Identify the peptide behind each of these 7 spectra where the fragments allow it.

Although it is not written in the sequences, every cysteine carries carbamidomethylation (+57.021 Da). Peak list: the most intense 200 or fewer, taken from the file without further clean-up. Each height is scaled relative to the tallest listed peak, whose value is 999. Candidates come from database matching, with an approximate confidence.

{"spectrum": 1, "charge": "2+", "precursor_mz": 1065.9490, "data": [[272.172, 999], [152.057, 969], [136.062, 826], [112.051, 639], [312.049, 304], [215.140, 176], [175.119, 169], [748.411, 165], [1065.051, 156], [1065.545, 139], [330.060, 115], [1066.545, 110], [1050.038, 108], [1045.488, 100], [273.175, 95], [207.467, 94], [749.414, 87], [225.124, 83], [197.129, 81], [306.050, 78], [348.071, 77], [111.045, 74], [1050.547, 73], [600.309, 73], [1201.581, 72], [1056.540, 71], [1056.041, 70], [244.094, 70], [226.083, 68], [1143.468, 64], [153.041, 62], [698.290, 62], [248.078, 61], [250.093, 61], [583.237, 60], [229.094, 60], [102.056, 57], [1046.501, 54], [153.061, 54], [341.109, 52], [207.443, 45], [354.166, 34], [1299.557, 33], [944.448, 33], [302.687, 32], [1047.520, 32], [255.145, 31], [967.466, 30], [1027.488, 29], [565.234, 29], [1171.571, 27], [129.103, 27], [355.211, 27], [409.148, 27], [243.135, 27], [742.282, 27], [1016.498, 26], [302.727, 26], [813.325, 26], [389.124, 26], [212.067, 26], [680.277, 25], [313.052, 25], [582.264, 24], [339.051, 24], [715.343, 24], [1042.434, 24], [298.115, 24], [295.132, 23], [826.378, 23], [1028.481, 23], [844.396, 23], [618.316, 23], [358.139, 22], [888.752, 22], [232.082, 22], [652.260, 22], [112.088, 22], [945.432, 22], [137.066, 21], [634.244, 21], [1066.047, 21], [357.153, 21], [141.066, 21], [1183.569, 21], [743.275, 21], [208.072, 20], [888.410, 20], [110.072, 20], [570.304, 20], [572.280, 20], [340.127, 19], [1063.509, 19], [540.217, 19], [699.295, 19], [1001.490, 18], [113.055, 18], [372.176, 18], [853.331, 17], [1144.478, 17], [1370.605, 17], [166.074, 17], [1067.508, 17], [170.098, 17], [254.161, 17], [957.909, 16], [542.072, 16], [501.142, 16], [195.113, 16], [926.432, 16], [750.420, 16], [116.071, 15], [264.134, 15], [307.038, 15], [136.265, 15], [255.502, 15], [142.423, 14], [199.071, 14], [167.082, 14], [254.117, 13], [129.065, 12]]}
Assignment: EIENNCAGVTTQDGTST[+79.9663]PR selected as M+1
Estimated confidence: very likely
Matched peaks:
102.056 a1
112.088 imm R-NH3
175.119 y1
215.140 a2
225.124 b2-H2O
243.135 b2
254.161 y2-H2O
255.145 y2-NH3
272.172 y2
273.175 y2 isotope
340.127 internal ENN-H2O
354.166 b3-H2O
355.211 y3-H3PO4
358.139 internal ENN
372.176 b3
389.124 internal NNC
540.217 y4
583.237 b5-NH3
600.309 y6-H3PO4
680.277 y6-H2O
698.290 y6
699.295 y6 isotope
715.343 y7-H3PO4
742.282 b6-H2O
743.275 b6-NH3
813.325 y7
944.448 y9-H3PO4
1042.434 y9
1045.488 y10-H3PO4
1143.468 y10
1144.478 y10 isotope
1201.581 y12-H3PO4
1299.557 y12
1370.605 y13

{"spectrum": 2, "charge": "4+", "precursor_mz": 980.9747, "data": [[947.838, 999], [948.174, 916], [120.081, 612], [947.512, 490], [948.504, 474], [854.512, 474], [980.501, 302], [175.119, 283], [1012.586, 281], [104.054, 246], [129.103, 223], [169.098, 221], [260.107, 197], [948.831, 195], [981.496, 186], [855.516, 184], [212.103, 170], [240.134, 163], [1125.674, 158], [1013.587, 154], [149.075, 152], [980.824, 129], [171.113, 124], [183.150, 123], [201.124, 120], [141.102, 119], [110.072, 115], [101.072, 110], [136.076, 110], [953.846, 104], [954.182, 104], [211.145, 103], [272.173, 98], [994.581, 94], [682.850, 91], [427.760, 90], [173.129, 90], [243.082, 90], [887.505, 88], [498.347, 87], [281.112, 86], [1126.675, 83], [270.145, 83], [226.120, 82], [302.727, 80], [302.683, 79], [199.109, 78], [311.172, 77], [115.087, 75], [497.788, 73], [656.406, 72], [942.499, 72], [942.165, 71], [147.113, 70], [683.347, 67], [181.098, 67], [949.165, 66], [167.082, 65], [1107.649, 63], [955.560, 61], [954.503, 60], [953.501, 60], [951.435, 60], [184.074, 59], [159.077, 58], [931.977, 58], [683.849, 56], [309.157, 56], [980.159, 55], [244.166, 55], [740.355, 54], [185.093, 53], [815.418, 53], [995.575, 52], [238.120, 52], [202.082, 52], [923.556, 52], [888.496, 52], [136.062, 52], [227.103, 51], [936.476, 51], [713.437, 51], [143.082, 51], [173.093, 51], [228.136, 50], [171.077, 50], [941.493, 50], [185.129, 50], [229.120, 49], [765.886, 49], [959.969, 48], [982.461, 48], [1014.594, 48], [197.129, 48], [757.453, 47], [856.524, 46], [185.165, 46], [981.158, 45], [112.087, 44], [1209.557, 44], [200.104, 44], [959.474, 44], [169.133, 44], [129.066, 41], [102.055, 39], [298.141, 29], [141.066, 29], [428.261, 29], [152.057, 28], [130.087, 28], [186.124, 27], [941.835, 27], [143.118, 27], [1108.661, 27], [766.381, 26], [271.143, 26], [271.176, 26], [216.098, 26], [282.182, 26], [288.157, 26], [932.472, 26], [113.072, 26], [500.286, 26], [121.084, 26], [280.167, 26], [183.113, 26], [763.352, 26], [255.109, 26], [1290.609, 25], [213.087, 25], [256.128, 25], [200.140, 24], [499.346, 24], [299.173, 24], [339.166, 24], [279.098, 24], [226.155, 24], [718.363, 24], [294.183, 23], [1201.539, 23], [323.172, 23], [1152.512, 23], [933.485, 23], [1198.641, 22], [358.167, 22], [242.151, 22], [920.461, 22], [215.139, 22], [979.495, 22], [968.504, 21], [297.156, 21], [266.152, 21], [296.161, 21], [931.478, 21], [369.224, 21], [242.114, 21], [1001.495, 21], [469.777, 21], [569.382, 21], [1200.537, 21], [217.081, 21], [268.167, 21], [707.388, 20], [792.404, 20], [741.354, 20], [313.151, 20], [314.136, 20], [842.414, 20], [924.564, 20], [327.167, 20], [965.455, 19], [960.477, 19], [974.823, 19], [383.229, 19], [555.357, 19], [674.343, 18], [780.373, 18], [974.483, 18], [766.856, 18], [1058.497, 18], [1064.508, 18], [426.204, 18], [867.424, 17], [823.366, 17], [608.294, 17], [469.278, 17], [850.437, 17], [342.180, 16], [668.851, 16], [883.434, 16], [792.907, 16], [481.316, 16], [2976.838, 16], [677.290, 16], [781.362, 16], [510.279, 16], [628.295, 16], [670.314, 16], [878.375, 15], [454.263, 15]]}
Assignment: MQPASRSPAMSSLTPAHS[+79.9663]PGSFSNSTVIGTPTSAPILR selected as M+2
Estimated confidence: long shot
Close rivals: MQPASRSPAMSSLT[+79.9663]PAHSPGSFSNSTVIGTPTSAPILR selected as M+2 (long shot); MQPAS[+79.9663]RSPAMSSLTPAHSPGSFSN[+0.9840]STVIGTPTSAPILR selected as M+1 (long shot); MQPASRS[+79.9663]PAMSSLTPAHSPGSFSNSTVIGTPTSAPILR selected as M+2 (long shot)
Matched peaks (best match):
101.072 imm Q
104.054 imm M
110.072 imm H
112.087 imm R-NH3
120.081 imm F
121.084 imm F isotope
175.119 y1
238.120 internal PAS-H2O
242.114 internal PGS
243.082 b2-NH3
256.128 internal PAS
260.107 b2
270.145 internal TPA
271.176 y2-NH3
282.182 internal API
288.157 internal SSL
297.156 internal QPA
327.167 b6-H2O++
383.229 internal LTPA
427.760 y8++
428.261 y8++ isotope
469.278 y9-H2O++
469.777 y9-NH3++
481.316 y4-NH3
497.788 y10-H2O++
498.347 y4
499.346 y4 isotope
569.382 y5
656.406 y6
740.355 b7-H2O
741.354 b7-H2O isotope
757.453 y7
763.352 b15-NH3++
854.512 y8
855.516 y8 isotope
856.524 y8 2nd isotope
867.424 b17-NH3++
955.560 y9
994.581 y10-H2O
1012.586 y10
1013.587 y10 isotope
1014.594 y10 2nd isotope
1107.649 y11-H2O
1108.661 y11-H2O isotope
1125.674 y11
1126.675 y11 isotope

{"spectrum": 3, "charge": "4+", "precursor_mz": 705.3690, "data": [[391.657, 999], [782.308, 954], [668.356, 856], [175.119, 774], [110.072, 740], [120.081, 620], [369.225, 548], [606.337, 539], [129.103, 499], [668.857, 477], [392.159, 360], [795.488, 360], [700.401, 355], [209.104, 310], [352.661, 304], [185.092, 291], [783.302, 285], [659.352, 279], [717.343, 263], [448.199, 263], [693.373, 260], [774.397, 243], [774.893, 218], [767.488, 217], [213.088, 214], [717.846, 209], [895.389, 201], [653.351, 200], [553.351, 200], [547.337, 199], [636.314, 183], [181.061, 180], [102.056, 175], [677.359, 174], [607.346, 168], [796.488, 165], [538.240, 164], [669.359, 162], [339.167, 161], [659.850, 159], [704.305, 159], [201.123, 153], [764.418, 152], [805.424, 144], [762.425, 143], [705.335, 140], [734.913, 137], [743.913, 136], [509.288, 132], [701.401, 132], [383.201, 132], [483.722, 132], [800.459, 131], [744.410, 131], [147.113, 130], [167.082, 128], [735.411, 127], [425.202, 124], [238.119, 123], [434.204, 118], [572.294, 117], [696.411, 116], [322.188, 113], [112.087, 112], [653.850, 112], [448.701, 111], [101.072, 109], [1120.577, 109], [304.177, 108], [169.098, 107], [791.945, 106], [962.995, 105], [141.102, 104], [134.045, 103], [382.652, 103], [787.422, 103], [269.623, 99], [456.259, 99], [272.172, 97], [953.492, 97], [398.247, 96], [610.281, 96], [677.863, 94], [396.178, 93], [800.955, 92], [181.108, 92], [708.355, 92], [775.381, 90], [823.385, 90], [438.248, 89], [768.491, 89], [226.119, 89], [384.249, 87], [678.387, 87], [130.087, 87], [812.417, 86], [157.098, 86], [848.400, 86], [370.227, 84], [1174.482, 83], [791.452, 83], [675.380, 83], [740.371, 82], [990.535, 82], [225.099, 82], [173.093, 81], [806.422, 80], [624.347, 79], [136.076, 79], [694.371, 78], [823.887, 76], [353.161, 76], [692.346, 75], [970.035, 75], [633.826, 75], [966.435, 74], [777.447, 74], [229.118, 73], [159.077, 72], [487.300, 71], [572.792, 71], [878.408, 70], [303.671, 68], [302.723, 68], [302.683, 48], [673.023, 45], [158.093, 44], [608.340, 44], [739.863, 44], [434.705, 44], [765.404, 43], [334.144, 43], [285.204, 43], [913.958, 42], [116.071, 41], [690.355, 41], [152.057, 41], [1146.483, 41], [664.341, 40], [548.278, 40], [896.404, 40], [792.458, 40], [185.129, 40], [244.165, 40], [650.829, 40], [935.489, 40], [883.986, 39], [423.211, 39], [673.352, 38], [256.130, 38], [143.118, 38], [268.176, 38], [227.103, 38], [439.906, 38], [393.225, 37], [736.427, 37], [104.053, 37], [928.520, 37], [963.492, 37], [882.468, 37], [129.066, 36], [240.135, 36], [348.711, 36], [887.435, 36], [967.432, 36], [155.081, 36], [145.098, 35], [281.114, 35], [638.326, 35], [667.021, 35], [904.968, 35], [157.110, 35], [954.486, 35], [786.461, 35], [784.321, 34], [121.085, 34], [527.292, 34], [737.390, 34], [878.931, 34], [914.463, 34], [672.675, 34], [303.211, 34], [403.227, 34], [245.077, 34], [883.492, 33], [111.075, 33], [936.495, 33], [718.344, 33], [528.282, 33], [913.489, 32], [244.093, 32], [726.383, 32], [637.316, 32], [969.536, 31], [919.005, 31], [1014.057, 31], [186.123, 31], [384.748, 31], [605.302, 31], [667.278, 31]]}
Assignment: KRPQVSVPPSVSHSIPSATASPAS[+79.9663]PPR selected as M+1
Estimated confidence: near certain
Matched peaks:
101.072 imm Q
110.072 imm H
111.075 imm H isotope
112.087 imm R-NH3
157.110 y1-H2O
158.093 y1-NH3
175.119 y1
238.119 internal PSA-H2O
256.130 internal PSA
268.176 b2-NH3
272.172 y2
285.204 b2
303.671 y6-H3PO4++
348.711 b6++
352.661 y6++
353.161 y6++ isotope
369.225 y3
370.227 y3 isotope
396.178 y7++
398.247 b7++
438.248 y4-H3PO4
509.288 y5-H3PO4
605.302 internal PPSVSH
606.337 y6-H3PO4
607.346 y6-H3PO4 isotope
608.340 internal PQVSVP
693.373 y7-H3PO4
694.371 y7-H3PO4 isotope
696.411 b6
700.401 b13++
734.913 b14-H2O++
735.411 b14-H2O++ isotope
743.913 b14++
744.410 b14++ isotope
764.418 y8-H3PO4
767.488 a7
768.491 a7 isotope
791.452 b15-H2O++
791.945 b15-NH3++
795.488 b7
796.488 b7 isotope
800.459 b15++
800.955 b15++ isotope
883.492 b17-H2O++
883.986 b17-NH3++
919.005 b18-H2O++
962.995 y20-H3PO4++
963.492 y20-H3PO4++ isotope
969.536 b19-H2O++
970.035 b19-NH3++
1014.057 b20++
1120.577 y12-H3PO4

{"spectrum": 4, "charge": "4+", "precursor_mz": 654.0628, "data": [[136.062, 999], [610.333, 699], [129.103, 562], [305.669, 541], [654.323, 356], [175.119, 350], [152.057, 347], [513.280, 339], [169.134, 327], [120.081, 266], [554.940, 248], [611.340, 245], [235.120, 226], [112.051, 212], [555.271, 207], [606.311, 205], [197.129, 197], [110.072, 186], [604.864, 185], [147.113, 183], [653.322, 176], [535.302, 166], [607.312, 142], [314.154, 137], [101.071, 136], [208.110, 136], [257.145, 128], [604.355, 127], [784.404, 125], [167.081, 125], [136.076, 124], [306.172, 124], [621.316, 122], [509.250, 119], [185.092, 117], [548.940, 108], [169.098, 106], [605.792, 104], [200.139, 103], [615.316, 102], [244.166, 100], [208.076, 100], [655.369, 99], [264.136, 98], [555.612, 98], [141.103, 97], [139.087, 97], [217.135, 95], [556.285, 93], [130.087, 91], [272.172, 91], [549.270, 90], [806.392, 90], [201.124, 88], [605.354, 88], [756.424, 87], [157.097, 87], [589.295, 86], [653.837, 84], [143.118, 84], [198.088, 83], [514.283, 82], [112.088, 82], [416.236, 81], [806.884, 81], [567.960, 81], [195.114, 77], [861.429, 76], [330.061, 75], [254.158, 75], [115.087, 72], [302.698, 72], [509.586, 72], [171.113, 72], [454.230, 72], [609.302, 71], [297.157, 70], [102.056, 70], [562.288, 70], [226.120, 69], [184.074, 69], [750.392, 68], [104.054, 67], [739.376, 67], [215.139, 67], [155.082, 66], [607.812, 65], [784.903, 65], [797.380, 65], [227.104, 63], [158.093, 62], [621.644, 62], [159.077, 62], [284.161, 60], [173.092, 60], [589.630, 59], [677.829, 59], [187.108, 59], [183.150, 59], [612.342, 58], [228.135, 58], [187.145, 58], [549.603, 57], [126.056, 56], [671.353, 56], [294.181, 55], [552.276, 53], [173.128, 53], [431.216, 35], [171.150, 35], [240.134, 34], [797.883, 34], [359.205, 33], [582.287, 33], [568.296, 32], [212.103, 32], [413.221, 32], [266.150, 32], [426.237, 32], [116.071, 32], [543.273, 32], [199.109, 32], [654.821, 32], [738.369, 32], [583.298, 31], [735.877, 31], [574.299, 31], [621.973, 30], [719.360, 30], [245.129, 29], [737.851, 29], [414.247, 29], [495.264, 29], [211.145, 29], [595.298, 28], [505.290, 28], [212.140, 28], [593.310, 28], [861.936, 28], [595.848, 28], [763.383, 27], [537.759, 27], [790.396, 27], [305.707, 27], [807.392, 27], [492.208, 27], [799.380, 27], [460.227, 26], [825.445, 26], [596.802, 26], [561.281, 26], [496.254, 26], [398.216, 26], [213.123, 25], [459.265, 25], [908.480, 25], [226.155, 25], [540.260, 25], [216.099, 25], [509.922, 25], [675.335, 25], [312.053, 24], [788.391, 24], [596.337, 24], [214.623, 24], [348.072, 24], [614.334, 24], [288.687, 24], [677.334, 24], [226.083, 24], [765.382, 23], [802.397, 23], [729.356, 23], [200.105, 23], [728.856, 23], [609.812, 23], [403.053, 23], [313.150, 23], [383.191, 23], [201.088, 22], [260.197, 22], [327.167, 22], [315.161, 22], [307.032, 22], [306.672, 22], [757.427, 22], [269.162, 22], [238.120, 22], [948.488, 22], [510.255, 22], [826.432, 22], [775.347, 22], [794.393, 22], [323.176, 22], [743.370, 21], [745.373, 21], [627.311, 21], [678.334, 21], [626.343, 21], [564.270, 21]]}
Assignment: HPPQT[+79.9663]PSGPSRPDTSSPPVPPSGPR selected as M+1
Estimated confidence: long shot
Close rivals: HPPQTPSGPSRPDTSS[+79.9663]PPVPPSGPR selected as M+1 (long shot); HPPQTPSGPSRPDTS[+79.9663]SPPVPPSGPR selected as M+1 (long shot)
The doubt is over which residue is modified.
Matched peaks (best match):
101.071 imm Q
110.072 imm H
112.088 imm R-NH3
158.093 y1-NH3
175.119 y1
200.105 y4-NH3++
235.120 b2
257.145 y5++
272.172 y2
294.181 internal PPV
297.157 y6-NH3++
305.669 y6++
306.172 y6++ isotope
306.672 y6++ 2nd isotope
398.216 y4-H2O
460.227 b4
495.264 y5-H2O
496.254 y5-NH3
513.280 y5
514.283 y5 isotope
543.273 b5-H3PO4
593.310 y6-NH3
610.333 y6
611.340 y6 isotope
612.342 y6 2nd isotope
654.323 internal PSRPDT
719.360 b14-H3PO4++
765.382 y15-NH3++
806.392 b16-H3PO4++

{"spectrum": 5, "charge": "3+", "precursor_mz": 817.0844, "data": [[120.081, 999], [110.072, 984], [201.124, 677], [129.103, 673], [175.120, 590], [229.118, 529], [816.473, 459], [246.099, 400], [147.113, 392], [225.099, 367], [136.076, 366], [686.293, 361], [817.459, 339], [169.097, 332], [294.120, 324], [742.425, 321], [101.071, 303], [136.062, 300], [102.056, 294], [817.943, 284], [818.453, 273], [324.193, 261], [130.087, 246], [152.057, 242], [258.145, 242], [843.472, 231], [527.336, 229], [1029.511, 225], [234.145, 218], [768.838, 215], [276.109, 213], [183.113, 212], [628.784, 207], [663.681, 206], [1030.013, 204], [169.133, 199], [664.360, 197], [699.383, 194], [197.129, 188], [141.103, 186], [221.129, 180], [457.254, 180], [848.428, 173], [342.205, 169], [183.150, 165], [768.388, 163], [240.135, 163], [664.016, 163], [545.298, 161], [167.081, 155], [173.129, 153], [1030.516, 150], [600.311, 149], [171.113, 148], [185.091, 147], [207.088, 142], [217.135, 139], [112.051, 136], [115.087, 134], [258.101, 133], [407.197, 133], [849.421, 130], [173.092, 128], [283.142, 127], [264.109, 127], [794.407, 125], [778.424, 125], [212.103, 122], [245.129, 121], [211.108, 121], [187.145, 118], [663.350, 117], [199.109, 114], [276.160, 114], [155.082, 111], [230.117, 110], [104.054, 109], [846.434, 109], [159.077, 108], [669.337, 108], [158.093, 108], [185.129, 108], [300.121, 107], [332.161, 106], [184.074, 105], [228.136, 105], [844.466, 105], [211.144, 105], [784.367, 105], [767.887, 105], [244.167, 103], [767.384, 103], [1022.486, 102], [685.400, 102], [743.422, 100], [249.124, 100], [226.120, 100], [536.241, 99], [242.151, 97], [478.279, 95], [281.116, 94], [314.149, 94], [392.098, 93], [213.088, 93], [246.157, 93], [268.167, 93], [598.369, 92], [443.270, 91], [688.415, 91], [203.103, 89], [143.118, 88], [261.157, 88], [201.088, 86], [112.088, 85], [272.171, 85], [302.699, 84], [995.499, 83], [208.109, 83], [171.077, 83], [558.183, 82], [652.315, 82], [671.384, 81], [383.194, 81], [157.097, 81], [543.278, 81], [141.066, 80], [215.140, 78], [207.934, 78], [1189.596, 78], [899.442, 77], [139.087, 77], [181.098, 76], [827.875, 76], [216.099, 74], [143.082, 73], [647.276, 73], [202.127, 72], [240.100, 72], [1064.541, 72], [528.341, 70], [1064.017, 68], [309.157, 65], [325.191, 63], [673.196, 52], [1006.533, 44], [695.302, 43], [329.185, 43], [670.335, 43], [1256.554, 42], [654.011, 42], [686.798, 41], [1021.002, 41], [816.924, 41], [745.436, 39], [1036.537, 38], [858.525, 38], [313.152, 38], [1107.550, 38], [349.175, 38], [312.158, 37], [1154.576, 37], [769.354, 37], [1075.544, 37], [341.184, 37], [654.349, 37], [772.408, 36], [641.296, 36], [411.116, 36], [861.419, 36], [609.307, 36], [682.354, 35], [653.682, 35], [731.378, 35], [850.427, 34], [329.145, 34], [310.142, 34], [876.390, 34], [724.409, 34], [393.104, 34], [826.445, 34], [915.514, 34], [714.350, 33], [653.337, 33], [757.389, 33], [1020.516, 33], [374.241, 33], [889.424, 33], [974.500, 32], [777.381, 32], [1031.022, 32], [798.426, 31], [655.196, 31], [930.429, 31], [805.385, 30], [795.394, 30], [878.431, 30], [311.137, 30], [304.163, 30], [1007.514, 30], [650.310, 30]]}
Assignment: QPLRPIGLGTQNSY[+79.9663]TGSAPALAR selected as M+1
Estimated confidence: very likely
Matched peaks:
101.071 a1
112.088 imm R-NH3
136.076 imm Y
158.093 y1-NH3
175.120 y1
208.109 b2-H2O
226.120 b2
246.157 y2
478.279 b4-NH3
527.336 y5
528.341 y5 isotope
598.369 y6
685.400 y7
688.415 b6-NH3
724.409 y8-H2O
742.425 y8
743.422 y8 isotope
745.436 b7-NH3
826.445 y9-NH3
843.472 y9
858.525 b8-NH3

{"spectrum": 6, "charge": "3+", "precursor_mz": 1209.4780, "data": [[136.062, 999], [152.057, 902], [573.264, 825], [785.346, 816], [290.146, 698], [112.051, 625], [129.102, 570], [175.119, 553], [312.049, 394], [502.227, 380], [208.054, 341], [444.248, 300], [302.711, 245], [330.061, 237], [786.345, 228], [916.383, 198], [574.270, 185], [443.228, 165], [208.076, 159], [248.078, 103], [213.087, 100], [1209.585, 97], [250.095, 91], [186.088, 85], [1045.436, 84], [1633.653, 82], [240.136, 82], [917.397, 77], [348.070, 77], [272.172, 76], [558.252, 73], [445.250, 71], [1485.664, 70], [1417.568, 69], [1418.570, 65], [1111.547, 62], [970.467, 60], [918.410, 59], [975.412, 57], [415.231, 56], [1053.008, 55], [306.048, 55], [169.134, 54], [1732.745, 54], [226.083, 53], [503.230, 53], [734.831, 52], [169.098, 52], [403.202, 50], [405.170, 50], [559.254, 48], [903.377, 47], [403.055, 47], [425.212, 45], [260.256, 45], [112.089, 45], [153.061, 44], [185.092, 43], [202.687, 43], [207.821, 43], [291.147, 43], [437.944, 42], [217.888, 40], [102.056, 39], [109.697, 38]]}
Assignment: GQKEDS[+79.9663]TATGSKETT[+79.9663]PDVGSANEEEMPDAPDDR selected as M+2
Estimated confidence: long shot
Close rivals: GQKEDSTATGS[+79.9663]KETT[+79.9663]PDVGSANEEEMPDAPDDR selected as M+2 (long shot); GQKEDST[+79.9663]ATGSKETT[+79.9663]PDVGSANEEEMPDAPDDR selected as M+2 (long shot); GQKEDSTATGSKETT[+79.9663]PDVGS[+79.9663]ANEEEMPDAPDDR selected as M+2 (long shot)
The doubt is over which residue is modified.
Matched peaks (best match):
102.056 imm E
175.119 y1
186.088 b2
290.146 y2
291.147 y2 isotope
405.170 y3
415.231 a4
425.212 b4-H2O
443.228 b4
502.227 y4
503.230 y4 isotope
558.252 b5
559.254 b5 isotope
573.264 y5
574.270 y5 isotope
785.346 y7
786.345 y7 isotope
916.383 y8
1045.436 y9
1417.568 y12
1418.570 y12 isotope

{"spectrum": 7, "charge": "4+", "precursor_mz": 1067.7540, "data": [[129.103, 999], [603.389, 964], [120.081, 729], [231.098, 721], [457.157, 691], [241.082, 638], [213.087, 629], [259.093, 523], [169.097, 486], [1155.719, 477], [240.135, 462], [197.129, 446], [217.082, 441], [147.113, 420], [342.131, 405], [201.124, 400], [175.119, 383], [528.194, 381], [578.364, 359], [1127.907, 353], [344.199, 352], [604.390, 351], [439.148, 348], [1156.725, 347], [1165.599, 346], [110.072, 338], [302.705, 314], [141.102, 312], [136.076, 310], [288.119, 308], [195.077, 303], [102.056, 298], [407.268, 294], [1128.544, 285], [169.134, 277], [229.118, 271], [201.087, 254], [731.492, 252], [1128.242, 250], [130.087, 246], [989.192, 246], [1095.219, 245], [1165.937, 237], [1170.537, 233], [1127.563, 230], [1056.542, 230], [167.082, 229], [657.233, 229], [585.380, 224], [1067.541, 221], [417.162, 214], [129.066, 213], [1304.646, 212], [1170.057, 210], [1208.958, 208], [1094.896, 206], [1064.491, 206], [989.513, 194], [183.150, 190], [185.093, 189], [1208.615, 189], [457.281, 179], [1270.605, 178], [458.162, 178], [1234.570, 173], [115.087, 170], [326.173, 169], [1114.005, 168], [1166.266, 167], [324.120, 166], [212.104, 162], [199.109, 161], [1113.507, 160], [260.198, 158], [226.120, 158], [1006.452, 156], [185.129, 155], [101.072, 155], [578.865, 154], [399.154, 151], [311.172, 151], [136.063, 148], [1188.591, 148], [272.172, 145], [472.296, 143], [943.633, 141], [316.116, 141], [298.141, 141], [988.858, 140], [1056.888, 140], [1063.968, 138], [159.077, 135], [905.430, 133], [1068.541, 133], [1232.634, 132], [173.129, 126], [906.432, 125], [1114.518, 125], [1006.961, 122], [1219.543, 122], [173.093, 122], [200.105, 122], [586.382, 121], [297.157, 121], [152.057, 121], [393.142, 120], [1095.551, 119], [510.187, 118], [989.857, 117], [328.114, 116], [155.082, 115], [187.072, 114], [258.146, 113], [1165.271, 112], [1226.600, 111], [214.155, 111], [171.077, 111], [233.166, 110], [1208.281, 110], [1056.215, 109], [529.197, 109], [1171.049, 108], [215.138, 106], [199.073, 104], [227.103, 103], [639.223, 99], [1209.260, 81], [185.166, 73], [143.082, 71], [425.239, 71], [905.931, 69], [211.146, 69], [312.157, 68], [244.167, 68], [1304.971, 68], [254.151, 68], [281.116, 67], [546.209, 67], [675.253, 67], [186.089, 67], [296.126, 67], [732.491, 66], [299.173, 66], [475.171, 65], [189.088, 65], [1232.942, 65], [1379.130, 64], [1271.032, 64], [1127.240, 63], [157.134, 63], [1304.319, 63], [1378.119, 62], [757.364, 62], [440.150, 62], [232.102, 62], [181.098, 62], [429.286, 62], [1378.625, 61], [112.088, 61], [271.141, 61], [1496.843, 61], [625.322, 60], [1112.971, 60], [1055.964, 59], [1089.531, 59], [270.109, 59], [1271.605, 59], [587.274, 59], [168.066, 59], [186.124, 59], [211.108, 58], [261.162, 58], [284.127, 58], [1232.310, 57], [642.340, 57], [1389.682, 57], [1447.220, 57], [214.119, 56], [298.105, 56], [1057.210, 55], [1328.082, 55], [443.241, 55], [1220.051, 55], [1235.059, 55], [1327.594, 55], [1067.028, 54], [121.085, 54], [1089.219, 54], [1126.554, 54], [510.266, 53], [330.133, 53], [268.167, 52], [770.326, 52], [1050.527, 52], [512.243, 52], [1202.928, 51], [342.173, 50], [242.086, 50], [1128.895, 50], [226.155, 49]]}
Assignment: EET[+79.9663]DAELVDSDIRGETSGGSNERLEPEDPDLVKPVFLK selected as M+2
Estimated confidence: long shot
Close rivals: EETDAELVDS[+79.9663]DIRGETSGGSNERLEPEDPDLVKPVFLK selected as M+2 (long shot); EETDAELVDSDIRGETS[+79.9663]GGSNERLEPEDPDLVKPVFLK selected as M+2 (long shot); EETDAELVDSDIRGETSGGS[+79.9663]NERLEPEDPDLVKPVFLK selected as M+2 (long shot)
The doubt is over which residue is modified.
Matched peaks (best match):
102.056 a1
112.088 imm R-NH3
120.081 imm F
121.085 imm F isotope
129.103 y1-H2O
130.087 y1-NH3
147.113 y1
231.098 a2
232.102 a2 isotope
241.082 b2-H2O
242.086 b2-H2O isotope
259.093 b2
260.198 y2
270.109 internal GET-H2O
288.119 internal GET
298.105 internal DAE-H2O
316.116 internal DAE
326.173 internal PDL
328.114 internal DPD
342.131 b3-H3PO4
344.199 internal PVF
407.268 y3
417.162 internal VDSD
425.239 internal PDLV
457.157 b4-H3PO4
457.281 internal PVFL
458.162 b4-H3PO4 isotope
472.296 internal KPVF
528.194 b5-H3PO4
529.197 b5-H3PO4 isotope
578.364 y10++
578.865 y10++ isotope
603.389 y5
604.390 y5 isotope
657.233 b6-H3PO4
731.492 y6
732.491 y6 isotope
770.326 b7-H3PO4
943.633 y8
1155.719 y10
1156.725 y10 isotope
1496.843 y13

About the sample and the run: Taxon: Neurospora crassa. Sample conditions: strain: FGSC 2489; genotype: wild type; medium: Vogel's salts, pre-grown on 2% sucrose; treatment: D-xylose; dose: 2 mM; time: 2 minute; extract: IMAC phosphopeptide enrichment. Cleavage enzyme: trypsin. The data come from Q Exactive.